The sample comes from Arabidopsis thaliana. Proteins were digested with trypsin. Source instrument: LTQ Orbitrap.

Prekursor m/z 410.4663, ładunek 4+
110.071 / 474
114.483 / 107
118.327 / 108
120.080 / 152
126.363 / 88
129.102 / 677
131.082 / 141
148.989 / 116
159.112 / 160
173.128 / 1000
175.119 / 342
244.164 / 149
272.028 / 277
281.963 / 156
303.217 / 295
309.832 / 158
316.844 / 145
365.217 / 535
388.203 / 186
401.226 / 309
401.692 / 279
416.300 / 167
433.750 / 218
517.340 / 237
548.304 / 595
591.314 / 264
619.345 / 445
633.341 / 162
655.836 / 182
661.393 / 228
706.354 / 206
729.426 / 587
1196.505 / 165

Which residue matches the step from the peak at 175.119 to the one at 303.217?
Difference 128.098, in line with lysine (K) (residue mass 128.095).

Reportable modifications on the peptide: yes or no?
No.

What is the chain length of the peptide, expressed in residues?
Residues: 14.

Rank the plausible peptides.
{"AEKESEVHPDTLKR": 0.99}

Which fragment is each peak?
imm H 110.071, y1 175.119, y2 303.217, y6++ 365.217, y3 416.300, y7++ 433.750, y4 517.340, y10++ 591.314, y11++ 655.836, y6 729.426

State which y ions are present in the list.
y1, y2, y3, y4, y6, y7, y10 and y11.